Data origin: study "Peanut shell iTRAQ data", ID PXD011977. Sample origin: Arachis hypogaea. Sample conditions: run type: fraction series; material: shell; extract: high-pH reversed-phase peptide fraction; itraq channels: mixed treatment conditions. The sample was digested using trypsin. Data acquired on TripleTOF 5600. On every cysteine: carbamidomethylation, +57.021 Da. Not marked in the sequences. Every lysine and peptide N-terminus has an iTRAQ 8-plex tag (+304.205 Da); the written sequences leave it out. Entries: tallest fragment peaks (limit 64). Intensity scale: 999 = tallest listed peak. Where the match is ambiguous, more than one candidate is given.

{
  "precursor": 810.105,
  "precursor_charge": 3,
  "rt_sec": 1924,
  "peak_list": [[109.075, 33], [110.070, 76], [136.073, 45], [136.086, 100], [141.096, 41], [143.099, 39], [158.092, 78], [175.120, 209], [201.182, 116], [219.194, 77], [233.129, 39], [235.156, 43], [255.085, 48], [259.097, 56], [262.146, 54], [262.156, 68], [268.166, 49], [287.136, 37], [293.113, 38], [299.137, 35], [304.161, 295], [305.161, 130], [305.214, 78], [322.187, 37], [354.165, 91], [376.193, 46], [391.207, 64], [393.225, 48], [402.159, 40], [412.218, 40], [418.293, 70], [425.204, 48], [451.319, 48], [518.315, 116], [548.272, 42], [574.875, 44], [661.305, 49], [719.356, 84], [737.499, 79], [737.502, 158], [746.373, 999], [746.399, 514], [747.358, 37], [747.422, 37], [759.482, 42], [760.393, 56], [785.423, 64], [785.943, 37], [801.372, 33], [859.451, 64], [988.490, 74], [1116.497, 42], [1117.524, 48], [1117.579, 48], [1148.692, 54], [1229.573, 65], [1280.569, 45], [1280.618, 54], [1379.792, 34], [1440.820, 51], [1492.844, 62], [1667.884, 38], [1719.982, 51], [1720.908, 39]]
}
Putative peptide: KPSNLYEEVVEIDER
Assignment confidence: 0.99
Alternative assignments: n/a
Monoisotopic mass: 2427.3107 Da
Share of listed intensity explained: 29%
Cleavages seen: 10 of 14
Precursor neutral mass: 2427.293 Da
Assignments:
m/z 304.16: y2
m/z 175.12: y1
m/z 737.50: b1
m/z 518.32: b4^2
m/z 305.21: whole tag
m/z 158.09: y1-NH3
m/z 988.49: y8
m/z 859.45: y7
m/z 760.39: y6
m/z 1280.62: y10
m/z 1440.82: b7
m/z 661.31: y5
m/z 1117.52: y9
m/z 136.07: imm Y
m/z 574.88: b5^2
m/z 402.16: y3-NH3
m/z 412.22: int(PSNL)
m/z 287.14: y2-NH3
m/z 299.14: int(PSN)